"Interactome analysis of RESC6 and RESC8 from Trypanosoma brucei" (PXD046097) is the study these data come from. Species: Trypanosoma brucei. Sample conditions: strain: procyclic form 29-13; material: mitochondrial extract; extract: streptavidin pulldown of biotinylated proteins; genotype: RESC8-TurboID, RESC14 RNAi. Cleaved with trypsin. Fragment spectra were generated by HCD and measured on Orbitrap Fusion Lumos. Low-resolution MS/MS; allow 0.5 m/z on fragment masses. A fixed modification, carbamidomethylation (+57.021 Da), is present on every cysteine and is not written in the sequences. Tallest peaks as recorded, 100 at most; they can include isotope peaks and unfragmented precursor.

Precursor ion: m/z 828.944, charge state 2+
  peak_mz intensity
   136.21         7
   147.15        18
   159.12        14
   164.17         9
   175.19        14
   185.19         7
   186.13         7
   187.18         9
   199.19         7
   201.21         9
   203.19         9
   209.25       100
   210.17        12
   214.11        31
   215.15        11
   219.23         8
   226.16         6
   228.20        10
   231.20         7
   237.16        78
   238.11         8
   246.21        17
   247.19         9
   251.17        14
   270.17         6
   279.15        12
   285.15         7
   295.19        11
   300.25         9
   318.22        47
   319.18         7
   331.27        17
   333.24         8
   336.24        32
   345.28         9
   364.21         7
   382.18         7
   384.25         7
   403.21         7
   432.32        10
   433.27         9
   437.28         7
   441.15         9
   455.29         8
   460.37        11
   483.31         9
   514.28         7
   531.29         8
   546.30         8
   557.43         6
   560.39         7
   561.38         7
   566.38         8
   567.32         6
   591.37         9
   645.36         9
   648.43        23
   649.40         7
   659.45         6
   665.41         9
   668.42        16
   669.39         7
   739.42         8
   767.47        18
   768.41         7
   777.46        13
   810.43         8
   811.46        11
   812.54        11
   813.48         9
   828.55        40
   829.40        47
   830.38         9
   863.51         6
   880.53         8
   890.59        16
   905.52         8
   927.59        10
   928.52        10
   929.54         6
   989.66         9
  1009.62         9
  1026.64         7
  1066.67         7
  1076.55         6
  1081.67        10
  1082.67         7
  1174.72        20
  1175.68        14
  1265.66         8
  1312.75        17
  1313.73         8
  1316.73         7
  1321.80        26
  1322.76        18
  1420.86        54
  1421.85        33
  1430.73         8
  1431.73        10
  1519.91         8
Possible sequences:
- HVVFGQVLEGMDVVK - 99%
Modifications: none
Monoisotopic mass: 1655.8705 Da
Backbone bonds with an ion: 13 of 14
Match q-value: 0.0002
Protein match: Peptidyl-prolyl cis-trans isomerase (Tb11.03.0250, Q387G2)
Protein positions: 139-153
Species: Trypanosoma brucei
Explained peaks:
ion	m/z
a2	209.25
b2	237.16
y13	1420.86
b3-H2O	318.22
y13 M+1	1421.85
b3	336.24
y12	1321.80
y6	648.43
y11	1174.72
b7	767.47
y1	147.15
y12 M+1	1322.76
y2	246.21
b12	1312.75
b6	668.42
y8	890.59
y11 M+1	1175.68
y7	777.46
y4	460.37
y2-H2O	228.20
b4	483.31
b9	1009.62
y9	989.66
y3	345.28
y5	591.37
b12 M+1	1313.73
y14	1519.91
b2-H2O	219.23
a4	455.29
b8	880.53
b7²⁺	384.25
b7 M+1	768.41
y6 M+1	649.40
b10	1066.67
b6 M+1	669.39
b8-NH3	863.51